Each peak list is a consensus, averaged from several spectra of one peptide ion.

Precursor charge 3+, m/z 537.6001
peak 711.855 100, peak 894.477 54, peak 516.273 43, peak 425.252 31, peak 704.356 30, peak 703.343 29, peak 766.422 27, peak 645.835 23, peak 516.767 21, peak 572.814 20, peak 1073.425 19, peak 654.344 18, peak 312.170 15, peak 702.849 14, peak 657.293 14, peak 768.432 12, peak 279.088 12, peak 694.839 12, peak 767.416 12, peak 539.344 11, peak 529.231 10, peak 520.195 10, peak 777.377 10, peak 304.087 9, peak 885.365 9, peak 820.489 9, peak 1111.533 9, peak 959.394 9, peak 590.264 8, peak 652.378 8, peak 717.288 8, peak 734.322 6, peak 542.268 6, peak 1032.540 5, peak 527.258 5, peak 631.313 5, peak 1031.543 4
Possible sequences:
1) GMDYLHQNNIIHR (prob. 0.99)
Molecular formula: C69H107N23O20S
Theoretical neutral mass: 1609.7783 Da
Bonds covered: 11 of 12
Interpreted peaks: int DY = 279.088 | b_3 = 304.087 | y_2 = 312.170 | y_3 = 425.252 | y_8++ = 516.273 | y_8++ isotope = 516.767 | int DYLH = 529.231 | int YLHQ = 542.268 | y_9++ = 572.814 | y_10-NH3++ = 645.835 | y_5 = 652.378 | y_10++ = 654.344 | y_11-H2O++ = 702.849 | y_11-NH3++ = 703.343 | y_11++ = 711.855 | b_6 = 717.288 | y_6 = 766.422 | y_6 isotope = 767.416 | y_12++ = 777.377 | y_7 = 894.477 | b_8 = 959.394 | y_8 = 1031.543 | y_8 isotope = 1032.540 | b_9 = 1073.425

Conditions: Organism: Zea mays. Precursors were fragmented using CID.